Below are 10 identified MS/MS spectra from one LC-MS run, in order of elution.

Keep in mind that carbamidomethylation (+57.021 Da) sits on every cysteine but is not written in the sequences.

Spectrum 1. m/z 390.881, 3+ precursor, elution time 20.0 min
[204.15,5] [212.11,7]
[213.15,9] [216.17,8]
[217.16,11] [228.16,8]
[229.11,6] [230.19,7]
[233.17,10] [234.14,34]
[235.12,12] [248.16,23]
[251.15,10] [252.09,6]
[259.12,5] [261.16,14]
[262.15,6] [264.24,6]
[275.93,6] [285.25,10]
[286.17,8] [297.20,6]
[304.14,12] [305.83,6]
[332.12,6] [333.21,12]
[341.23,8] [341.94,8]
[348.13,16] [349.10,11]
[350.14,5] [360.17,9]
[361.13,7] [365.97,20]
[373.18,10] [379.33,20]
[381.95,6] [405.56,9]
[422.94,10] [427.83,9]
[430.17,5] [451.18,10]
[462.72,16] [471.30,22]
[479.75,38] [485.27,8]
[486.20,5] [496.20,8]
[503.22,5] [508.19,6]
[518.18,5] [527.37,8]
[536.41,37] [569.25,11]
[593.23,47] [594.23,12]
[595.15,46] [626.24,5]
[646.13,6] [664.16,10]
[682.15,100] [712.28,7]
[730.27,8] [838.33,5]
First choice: VLNNHPYVSK, 0.99
Peak assignments:
* 213.15 = b2
* 216.17 = y2-H2O
* 217.16 = y2-NH3
* 234.14 = y2
* 297.20 = y5^2
* 333.21 = y3
* 365.97 = y6^2
* 422.94 = y7^2
* 479.75 = y8^2
* 496.20 = y4
* 536.41 = y9^2
* 593.23 = y5
* 594.23 = y5+i
* 730.27 = y6
* 838.33 = b7

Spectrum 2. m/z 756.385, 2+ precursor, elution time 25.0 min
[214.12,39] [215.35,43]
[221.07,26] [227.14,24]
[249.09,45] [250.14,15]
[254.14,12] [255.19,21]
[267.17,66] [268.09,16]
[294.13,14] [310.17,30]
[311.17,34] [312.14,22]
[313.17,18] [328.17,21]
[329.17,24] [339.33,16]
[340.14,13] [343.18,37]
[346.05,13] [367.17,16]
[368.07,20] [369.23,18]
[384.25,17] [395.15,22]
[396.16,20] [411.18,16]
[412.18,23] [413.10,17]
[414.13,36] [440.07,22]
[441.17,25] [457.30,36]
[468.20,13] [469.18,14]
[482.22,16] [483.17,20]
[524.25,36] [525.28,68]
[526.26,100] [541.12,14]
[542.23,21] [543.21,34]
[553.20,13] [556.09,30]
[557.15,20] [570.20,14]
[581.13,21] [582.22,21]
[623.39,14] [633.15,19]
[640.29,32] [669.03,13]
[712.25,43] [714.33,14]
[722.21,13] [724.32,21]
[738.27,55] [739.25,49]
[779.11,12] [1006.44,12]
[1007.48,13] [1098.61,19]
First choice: EHFGQQNTINPVK, 0.90
Peak assignments:
* 249.09 = b2-H2O
* 267.17 = b2
* 343.18 = y3
* 414.13 = b3
* 457.30 = y4
* 570.20 = y5
* 581.13 = b5-H2O
* 582.22 = b5-NH3
* 623.39 = y11^2
* 1098.61 = y10

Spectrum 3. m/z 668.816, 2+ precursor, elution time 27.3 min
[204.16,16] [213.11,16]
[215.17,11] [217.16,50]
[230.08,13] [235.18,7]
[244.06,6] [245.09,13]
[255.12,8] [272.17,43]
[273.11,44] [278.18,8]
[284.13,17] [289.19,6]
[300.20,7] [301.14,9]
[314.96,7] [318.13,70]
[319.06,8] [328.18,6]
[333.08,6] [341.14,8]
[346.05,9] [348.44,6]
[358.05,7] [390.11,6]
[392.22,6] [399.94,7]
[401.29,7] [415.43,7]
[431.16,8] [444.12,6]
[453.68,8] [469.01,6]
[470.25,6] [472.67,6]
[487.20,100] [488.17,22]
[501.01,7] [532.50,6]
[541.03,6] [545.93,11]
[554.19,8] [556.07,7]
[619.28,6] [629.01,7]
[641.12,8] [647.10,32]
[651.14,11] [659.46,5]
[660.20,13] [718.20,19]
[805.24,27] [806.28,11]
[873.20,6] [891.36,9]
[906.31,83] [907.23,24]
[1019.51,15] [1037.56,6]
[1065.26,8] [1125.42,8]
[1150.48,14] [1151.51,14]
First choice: SVMITSACPGEGK, 0.99
Peak assignments:
* 204.16 = y2
* 300.20 = b3-H2O
* 318.13 = b3
* 333.08 = y3
* 390.11 = y4
* 431.16 = b4
* 453.68 = y9^2
* 487.20 = y5
* 488.17 = y5+i
* 619.28 = b6
* 647.10 = y6
* 718.20 = y7
* 805.24 = y8
* 806.28 = y8+i
* 906.31 = y9
* 907.23 = y9+i
* 1019.51 = y10
* 1150.48 = y11

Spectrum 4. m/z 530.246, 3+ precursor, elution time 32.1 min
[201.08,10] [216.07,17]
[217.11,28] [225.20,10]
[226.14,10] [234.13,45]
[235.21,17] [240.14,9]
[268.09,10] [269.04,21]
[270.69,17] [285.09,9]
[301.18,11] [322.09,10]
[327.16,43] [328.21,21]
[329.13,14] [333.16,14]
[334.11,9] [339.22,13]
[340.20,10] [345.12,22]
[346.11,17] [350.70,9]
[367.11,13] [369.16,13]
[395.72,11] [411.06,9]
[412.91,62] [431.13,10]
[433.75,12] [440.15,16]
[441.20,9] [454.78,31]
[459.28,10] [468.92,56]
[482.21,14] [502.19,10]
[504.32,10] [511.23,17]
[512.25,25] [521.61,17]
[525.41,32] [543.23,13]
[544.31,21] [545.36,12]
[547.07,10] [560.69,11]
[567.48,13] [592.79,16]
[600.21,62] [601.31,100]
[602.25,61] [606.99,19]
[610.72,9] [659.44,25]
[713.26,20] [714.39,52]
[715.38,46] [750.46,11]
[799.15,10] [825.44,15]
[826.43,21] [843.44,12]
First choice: EAAPSHFVACHLYS, 0.90
Peak assignments:
* 201.08 = b2
* 269.04 = y2
* 369.16 = b4
* 567.48 = y9^2
* 610.72 = y10^2
* 659.44 = y11^2
* 750.46 = y6

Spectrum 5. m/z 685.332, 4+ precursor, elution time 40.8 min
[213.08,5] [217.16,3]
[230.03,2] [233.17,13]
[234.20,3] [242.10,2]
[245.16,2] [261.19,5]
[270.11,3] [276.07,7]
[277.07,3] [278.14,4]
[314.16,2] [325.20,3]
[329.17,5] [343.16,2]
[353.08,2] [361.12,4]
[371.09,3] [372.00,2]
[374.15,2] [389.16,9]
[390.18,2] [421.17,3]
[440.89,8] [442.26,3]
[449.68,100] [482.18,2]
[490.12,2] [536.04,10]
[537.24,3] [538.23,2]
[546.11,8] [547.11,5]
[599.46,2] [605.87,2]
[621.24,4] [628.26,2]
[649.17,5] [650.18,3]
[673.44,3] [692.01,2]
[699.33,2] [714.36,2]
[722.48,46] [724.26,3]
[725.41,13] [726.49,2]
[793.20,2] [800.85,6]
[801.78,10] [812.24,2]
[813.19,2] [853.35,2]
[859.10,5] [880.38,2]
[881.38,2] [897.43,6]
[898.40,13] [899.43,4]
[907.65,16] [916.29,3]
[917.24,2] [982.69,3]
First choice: FICDIYNPDGTPFEGDPRNNLKR, 0.90
Peak assignments:
* 233.17 = a2
* 261.19 = b2
* 421.17 = b3
* 449.68 = y7^2 or y11^3
* 536.04 = b4
* 649.17 = b5
* 650.18 = b5+i
* 673.44 = y11^2
* 800.85 = y14^2
* 880.38 = y7-NH3
* 897.43 = y7

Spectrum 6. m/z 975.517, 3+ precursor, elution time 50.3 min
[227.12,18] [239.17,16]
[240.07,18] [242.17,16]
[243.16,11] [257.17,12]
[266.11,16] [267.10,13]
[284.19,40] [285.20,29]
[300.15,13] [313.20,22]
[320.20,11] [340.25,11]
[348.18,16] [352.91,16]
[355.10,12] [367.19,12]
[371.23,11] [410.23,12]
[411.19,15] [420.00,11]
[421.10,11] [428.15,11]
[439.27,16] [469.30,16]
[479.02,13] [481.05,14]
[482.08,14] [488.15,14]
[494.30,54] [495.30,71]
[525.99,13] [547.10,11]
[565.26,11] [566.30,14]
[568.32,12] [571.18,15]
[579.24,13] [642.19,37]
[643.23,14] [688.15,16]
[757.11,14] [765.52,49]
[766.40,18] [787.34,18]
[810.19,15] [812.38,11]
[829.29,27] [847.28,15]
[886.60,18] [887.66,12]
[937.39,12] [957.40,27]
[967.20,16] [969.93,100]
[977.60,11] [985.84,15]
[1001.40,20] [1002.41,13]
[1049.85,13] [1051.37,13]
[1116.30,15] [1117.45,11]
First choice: QQKAEELGAIIVDPSKTDDVVAEIAER, 0.90
Peak assignments:
* 257.17 = b2
* 488.15 = y4
* 642.19 = b18^3
* 688.15 = y6
* 765.52 = y14^2
* 787.34 = y7
* 886.60 = y8
* 887.66 = y8+i
* 937.39 = b9-H2O
* 1001.40 = y9
* 1002.41 = y9+i
* 1049.85 = y20^2
* 1116.30 = y10
* 1117.45 = y10+i

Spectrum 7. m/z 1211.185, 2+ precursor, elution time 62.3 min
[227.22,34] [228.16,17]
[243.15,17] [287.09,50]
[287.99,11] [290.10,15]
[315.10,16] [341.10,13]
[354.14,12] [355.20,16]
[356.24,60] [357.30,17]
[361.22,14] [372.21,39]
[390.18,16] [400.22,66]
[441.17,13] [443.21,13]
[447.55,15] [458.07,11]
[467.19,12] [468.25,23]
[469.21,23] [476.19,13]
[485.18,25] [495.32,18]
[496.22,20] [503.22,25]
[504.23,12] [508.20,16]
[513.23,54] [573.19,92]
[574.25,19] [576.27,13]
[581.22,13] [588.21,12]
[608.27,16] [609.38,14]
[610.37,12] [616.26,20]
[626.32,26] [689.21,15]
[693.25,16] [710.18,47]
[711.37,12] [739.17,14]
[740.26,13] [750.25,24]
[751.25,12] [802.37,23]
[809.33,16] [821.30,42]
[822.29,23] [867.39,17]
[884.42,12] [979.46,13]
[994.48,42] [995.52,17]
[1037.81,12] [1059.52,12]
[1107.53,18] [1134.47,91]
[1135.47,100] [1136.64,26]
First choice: TANILLNGSLIGFIGQVHPSLEK, 0.99
Peak assignments:
* 287.09 = b3
* 372.21 = a4
* 400.22 = b4
* 476.19 = y4
* 485.18 = a5
* 495.32 = b5-H2O
* 496.22 = b5-NH3
* 513.23 = b5
* 573.19 = y5
* 574.25 = y5+i
* 608.27 = b6-H2O
* 626.32 = b6
* 693.25 = y6-NH3
* 710.18 = y6
* 711.37 = y6+i
* 809.33 = y7
* 867.39 = b9-NH3
* 884.42 = b9
* 979.46 = b10-H2O
* 994.48 = y9
* 995.52 = y9+i
* 1107.53 = y10

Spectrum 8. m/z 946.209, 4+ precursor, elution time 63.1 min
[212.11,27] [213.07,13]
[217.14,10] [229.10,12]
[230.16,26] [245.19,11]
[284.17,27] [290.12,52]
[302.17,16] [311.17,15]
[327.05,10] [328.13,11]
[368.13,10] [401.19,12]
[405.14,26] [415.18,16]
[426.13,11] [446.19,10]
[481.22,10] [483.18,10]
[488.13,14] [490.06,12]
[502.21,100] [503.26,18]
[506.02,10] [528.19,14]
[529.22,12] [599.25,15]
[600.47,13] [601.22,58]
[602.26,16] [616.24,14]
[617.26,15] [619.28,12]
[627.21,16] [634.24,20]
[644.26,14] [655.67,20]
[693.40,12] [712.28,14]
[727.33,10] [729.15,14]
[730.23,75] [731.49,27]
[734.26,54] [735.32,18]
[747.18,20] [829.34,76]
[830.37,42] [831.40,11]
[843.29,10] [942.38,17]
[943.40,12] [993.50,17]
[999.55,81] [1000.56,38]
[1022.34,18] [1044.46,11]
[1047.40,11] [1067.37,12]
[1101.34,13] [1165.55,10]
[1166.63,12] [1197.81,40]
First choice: STLFNAITQAGAESANYPFCTIDPNVGIVEVPDDR, 0.90
Peak assignments:
* 290.12 = y2
* 302.17 = b3
* 405.14 = y3
* 415.18 = y7^2
* 502.21 = y4
* 503.26 = y4+i
* 601.22 = y5
* 602.26 = y5+i
* 616.24 = b6-H2O
* 617.26 = b6-NH3
* 634.24 = b6
* 712.28 = y6-H2O
* 730.23 = y6
* 829.34 = y7
* 830.37 = y7+i
* 942.38 = y8
* 943.40 = y8+i
* 999.55 = y9
* 1000.56 = y9+i
* 1047.40 = b10

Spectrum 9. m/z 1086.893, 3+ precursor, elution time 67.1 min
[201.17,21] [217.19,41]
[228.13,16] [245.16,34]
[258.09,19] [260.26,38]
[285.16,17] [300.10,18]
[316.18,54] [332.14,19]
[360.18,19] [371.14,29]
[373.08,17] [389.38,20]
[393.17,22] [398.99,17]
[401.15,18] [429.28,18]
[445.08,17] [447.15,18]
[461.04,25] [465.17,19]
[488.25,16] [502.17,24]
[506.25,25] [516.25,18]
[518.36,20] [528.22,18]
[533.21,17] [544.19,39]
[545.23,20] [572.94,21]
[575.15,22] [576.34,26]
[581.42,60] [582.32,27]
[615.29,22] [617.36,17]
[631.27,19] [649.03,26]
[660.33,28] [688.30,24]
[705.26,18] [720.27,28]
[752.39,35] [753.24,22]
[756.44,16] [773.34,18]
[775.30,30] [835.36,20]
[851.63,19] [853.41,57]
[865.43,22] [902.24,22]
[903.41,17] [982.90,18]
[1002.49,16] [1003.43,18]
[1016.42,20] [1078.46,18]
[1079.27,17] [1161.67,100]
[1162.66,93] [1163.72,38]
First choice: IAEGYDADFTVLSGDPFAIDPAQLHLLEIK, 0.90
Peak assignments:
* 260.26 = y2
* 371.14 = b4
* 502.17 = y4
* 581.42 = y10^2
* 615.29 = y5
* 720.27 = b7
* 752.39 = y6
* 753.24 = y6+i
* 835.36 = b8
* 853.41 = y15^2
* 865.43 = y7
* 1161.67 = y10

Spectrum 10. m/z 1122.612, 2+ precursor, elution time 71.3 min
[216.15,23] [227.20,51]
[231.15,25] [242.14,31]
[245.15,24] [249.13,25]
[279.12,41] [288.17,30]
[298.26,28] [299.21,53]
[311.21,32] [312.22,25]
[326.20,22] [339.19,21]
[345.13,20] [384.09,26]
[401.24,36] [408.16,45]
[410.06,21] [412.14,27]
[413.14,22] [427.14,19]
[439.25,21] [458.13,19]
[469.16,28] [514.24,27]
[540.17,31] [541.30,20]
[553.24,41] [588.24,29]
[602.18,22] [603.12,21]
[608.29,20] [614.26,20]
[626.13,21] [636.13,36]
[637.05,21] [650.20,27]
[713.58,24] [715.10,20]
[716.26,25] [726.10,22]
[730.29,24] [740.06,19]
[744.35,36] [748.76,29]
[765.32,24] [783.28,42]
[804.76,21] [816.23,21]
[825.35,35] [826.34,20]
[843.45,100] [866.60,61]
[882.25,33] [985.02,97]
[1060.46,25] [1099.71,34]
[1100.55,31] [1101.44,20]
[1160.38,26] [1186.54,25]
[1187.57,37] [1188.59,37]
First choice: YLPTLLDKIEEIIDENGLR, 0.90
Peak assignments:
* 249.13 = a2
* 288.17 = y2
* 345.13 = y3
* 588.24 = y5 or b5
* 715.10 = y12^2 or b12^2
* 816.23 = y7 or b7
* 985.02 = y17^2
* 1186.54 = b10
* 1187.57 = y10

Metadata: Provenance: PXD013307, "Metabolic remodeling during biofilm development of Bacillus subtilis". The analysed material came from Bacillus subtilis subsp. subtilis NCIB 3610 = ATCC 6051 = DSM 10. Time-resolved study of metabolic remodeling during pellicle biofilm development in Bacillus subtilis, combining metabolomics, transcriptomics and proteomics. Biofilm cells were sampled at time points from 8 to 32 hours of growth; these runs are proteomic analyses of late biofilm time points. Cell pellets lysed in 6 M guanidine HCl with heating, methanol precipitation, reduction/alkylation (TCEP/CAA) in urea, overnight trypsin digestion, Strata-X desalting; peptides analysed by nanoLC-MS/MS on Orbitrap instruments. Experimental condition: strain: NCIB 3610; material: pellicle biofilm cells; time: 28 h. Proteins were digested with trypsin. Fragmentation method: HCD. The fragment scans are low resolution (about ±0.5 m/z).